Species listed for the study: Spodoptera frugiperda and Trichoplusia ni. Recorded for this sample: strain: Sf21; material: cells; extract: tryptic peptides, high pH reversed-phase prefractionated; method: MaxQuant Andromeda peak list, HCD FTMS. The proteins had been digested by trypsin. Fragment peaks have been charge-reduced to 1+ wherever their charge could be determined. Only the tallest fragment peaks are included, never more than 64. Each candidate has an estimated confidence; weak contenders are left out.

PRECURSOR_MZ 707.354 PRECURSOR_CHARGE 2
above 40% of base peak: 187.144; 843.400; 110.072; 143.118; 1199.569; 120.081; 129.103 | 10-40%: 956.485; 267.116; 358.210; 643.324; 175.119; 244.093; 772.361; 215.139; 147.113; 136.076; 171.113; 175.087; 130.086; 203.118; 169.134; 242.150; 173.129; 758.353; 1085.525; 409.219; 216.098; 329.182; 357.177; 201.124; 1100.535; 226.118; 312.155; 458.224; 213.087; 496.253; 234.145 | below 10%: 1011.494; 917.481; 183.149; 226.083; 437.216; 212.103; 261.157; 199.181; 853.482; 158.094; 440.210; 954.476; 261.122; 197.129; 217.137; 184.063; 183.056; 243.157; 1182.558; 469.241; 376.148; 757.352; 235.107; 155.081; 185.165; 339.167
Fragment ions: y1 +R 175.119, y3 +AY 409.219, y4 +S 496.253, y5 +F 643.324, y6 +E 772.361, y7 +A 843.400, y8 +L 956.485, y9 +E 1085.525, y10 +N 1199.569, b2 +TI 215.139, b3 +N 329.182, b4 +E 458.224, y1-NH3 158.094, b2-H2O 197.129, b3-NH3 312.155, b4-H2O 440.210, a2 187.144, internal NE-CO 216.098, internal NE-H2O 226.083, internal FS 235.107, internal NE 244.093, internal INE-H2O 339.167, internal INE 357.177, Imm-F 120.081, Imm-Y 136.076
Interpretation: TINELAEFSAYR
Confidence: very strong
Not ruled out: none found
Modified residues: none
Theoretical neutral mass: 1412.6936 Da
Explained intensity: 50%
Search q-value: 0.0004
Precursor neutral mass: 1412.693 Da
Residues the ladder does not order: T1-I2, A10-Y11